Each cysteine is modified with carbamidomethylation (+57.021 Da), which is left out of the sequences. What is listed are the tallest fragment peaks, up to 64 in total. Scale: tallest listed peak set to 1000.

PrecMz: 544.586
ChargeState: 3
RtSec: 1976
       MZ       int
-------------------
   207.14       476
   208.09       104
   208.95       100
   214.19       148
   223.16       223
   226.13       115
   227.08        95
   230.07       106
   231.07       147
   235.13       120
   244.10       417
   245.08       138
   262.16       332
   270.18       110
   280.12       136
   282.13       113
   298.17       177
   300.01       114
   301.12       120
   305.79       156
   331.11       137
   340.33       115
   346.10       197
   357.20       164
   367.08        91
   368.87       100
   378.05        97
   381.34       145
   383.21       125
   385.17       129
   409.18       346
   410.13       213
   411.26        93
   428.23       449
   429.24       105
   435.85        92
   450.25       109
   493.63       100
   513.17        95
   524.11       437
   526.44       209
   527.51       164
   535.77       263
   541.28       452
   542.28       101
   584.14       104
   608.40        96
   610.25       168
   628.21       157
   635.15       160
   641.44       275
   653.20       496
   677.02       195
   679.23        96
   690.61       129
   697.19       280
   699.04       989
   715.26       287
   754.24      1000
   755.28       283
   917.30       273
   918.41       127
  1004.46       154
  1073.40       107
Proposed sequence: KDPSISSYTEDFDK
Conf.: 0.99
Mods: none; Chemical formula: C71H106N16O28; Matched intensity: 42%; Bond coverage: 10 of 13; From protein: Poly(glycerol-phosphate) alpha-glucosyltransferase (tagE, P13484); Location: 539-552; Order not fixed by the main ion series: K1-D2, P3-S4, D13-K14
Ion assignments: 244.10 -> b2, 262.16 -> y2, 409.18 -> y3, 428.23 -> b4, 429.24 -> b4 M+1, 524.11 -> y4, 541.28 -> b5, 542.28 -> b5 M+1, 610.25 -> b6-H2O, 628.21 -> b6, 653.20 -> y5, 715.26 -> b7, 754.24 -> y6, 755.28 -> y6 M+1, 917.30 -> y7, 918.41 -> y7 M+1, 1004.46 -> y8

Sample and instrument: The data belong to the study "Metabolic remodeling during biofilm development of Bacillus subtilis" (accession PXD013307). The material is from Bacillus subtilis subsp. subtilis NCIB 3610 = ATCC 6051 = DSM 10. The sample: strain: NCIB 3610; material: pellicle biofilm cells; time: 28 h. Proteins were digested with trypsin. Fragment ions were generated by HCD. Fragments were measured at unit resolution, so match them within 0.5 m/z.